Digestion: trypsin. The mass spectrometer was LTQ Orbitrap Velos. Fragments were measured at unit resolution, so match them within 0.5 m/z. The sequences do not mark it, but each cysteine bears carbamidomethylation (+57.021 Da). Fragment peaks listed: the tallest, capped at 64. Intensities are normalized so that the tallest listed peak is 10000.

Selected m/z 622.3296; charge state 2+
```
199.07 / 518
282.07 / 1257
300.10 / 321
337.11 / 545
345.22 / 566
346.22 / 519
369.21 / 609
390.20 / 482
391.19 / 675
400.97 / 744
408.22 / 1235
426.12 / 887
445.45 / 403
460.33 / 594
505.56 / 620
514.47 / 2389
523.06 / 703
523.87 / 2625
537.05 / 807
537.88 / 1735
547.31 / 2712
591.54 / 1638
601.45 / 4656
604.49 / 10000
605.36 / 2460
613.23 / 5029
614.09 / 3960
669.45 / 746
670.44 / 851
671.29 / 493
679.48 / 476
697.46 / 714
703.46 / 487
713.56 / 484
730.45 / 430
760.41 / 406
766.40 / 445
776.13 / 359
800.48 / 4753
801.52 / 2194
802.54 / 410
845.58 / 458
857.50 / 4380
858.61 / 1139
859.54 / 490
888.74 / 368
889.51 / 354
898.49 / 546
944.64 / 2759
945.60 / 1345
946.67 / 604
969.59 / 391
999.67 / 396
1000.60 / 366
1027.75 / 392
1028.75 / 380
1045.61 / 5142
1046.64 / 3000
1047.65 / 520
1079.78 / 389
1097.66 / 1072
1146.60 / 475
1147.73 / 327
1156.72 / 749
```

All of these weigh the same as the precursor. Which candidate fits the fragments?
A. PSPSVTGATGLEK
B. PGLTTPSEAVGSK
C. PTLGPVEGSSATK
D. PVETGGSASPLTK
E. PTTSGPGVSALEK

E; PTTSGPGVSALEK. Matched b and y ion counts: 7 for A, 4 for B, 7 for C, 6 for D and 14 for E.

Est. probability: 99%
Peak identities: 199.07: b2, 282.07: b3-H2O, 300.10: b3, 369.21: b4-H2O, 426.12: b5-H2O, 460.33: y4, 514.47: y11-H2O++, 547.31: y5, 613.23: precursor-H2O++, 679.48: b8-H2O, 697.46: b8, 703.46: y7, 766.40: b9-H2O, 800.48: y8, 801.52: y8 isotope, 857.50: y9, 858.61: y9 isotope, 944.64: y10, 945.60: y10 isotope, 1045.61: y11, 1046.64: y11 isotope, 1097.66: b12, 1146.60: y12, 1147.73: y12 isotope